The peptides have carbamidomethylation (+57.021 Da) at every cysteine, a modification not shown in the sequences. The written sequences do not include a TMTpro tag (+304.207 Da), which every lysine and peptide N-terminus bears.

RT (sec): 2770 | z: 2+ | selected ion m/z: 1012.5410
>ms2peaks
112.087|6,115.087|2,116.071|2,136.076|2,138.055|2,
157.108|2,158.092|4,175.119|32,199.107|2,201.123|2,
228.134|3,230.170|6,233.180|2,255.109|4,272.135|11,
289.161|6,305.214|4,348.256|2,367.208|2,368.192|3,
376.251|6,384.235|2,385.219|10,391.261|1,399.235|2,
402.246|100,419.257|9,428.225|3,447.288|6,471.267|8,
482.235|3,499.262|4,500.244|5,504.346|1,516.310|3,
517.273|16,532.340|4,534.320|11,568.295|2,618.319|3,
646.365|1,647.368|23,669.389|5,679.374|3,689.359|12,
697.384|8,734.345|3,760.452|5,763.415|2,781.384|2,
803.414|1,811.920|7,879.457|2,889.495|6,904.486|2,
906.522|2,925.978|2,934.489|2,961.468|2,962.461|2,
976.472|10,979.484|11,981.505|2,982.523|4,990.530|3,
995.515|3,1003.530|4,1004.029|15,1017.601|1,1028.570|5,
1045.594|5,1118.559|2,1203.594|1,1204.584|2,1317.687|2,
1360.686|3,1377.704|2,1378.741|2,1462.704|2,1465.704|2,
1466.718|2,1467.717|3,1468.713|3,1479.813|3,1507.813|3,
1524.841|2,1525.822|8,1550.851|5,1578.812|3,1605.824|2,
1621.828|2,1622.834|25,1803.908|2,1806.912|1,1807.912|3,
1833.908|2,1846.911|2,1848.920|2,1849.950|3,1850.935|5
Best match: NLDIERPTYTN[+0.9840]LNR
Chance of being right: 0.99
Lower-ranked matches: none found
PTMs: deamidation on N11
Share of listed intensity explained: 68%
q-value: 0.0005
Neutral mass: 2023.067 Da
Residues the ladder does not order: P7-T8
Annotation:
112.09	imm R-NH3
136.08	imm Y
157.11	y1-H2O
158.09	y1-NH3
175.12	y1
199.11	int(PT)
228.13	int(LN)
272.14	y2-NH3
289.16	y2
305.21	tag ion
384.24	y3-H2O
385.22	y3-NH3
391.26	a1
399.24	int(IER)
402.25	y3
419.26	b1
499.26	y4-H2O
500.24	y4-NH3
504.35	a2
517.27	y4
532.34	b2
568.30	y9++
618.32	y5
647.37	b3
689.36	y11++
760.45	b4
781.38	y6
803.41	y13++
811.92	b11++
889.50	b5
961.47	y8-H2O
962.46	y8-NH3
979.48	y8
1003.53	precursor-H2O++
1004.03	precursor-NH3++
1017.60	a6
1028.57	b6-NH3
1045.59	b6
1118.56	y9-NH3
1360.69	y11-NH3
1377.70	y11
1479.81	a10
1507.81	b10
1605.82	y13
1622.83	b11
1849.95	b13

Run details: Source species: Homo sapiens. Sample details: strain: PC3; fraction: 5. The proteins had been digested by trypsin. Setup: Q Exactive, HCD.